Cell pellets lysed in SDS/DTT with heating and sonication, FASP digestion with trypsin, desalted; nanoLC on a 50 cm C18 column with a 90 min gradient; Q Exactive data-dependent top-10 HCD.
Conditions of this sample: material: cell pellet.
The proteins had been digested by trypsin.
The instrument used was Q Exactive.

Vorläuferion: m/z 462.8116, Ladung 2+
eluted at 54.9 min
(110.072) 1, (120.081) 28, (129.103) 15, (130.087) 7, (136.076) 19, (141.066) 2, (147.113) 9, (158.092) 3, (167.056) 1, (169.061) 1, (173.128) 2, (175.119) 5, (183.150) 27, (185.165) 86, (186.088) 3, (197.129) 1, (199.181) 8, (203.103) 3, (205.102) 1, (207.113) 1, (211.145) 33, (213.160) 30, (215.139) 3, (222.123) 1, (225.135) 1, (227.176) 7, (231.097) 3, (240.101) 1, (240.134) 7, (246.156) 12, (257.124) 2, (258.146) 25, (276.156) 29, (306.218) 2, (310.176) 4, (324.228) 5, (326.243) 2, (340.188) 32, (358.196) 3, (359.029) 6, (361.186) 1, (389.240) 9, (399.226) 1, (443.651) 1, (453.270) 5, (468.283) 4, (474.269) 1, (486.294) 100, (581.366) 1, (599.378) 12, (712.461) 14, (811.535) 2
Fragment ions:
147.113 → y1 +K
276.156 → y2 +E
389.240 → y3 +L
486.294 → y4 +P
599.378 → y5 +L
712.461 → y6 +L
811.535 → y7 +V
213.160 → b2 +LV
326.243 → b3 +L
129.103 → y1-H2O
130.087 → y1-NH3
258.146 → y2-H2O
468.283 → y4-H2O
581.366 → y5-H2O
185.165 → a2
183.150 → LP-CO internal
199.181 → LL-CO internal
211.145 → LP internal
227.176 → LL internal
324.228 → LLP internal
340.188 → PLE internal
453.270 → LPLE internal
Peptide call: LVLLPLEK
Reliability: 99%
Alternative assignments: nothing close
PTMs: none | Formula: C45H81N9O11 | Explained intensity: 79% | Protein: Uncharacterized protein (HMPREF9195_00941, A0AA87TGS7) | Residues: 431-438 | Measured neutral mass: 923.609 Da | Order not fixed by the main ion series: none